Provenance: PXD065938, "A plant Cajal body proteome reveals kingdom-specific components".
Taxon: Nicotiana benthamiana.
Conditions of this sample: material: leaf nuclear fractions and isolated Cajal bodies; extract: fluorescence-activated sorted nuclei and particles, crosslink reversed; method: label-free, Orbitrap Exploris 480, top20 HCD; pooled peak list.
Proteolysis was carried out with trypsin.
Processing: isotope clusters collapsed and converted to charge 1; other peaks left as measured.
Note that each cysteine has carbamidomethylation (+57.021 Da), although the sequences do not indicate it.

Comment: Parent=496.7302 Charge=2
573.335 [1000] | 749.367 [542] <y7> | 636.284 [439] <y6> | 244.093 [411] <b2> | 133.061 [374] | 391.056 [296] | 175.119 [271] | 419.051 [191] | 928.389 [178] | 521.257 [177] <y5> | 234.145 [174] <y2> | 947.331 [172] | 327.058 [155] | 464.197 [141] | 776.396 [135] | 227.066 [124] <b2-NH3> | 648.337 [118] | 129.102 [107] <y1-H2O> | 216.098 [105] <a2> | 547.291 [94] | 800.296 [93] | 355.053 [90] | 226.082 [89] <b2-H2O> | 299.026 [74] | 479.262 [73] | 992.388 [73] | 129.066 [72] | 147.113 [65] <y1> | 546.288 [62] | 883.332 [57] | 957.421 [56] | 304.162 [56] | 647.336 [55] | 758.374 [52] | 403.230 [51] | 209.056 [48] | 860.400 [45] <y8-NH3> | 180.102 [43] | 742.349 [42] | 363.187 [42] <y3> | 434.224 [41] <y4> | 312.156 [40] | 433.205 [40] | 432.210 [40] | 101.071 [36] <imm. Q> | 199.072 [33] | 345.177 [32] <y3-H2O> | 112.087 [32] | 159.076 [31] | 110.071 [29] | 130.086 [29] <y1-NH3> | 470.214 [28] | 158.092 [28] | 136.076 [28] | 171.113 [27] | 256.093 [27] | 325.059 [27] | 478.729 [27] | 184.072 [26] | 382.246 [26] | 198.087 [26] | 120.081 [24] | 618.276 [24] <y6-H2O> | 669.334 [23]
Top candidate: DQLDSAESK [99%]
Monoisotopic mass: 991.4458 Da; Precursor mass error: +0.0 ppm; Matched intensity: 35%; Backbone bonds with an ion: 7 of 8; Precursor neutral mass: 991.446 Da; Order not fixed by the main ion series: D1-Q2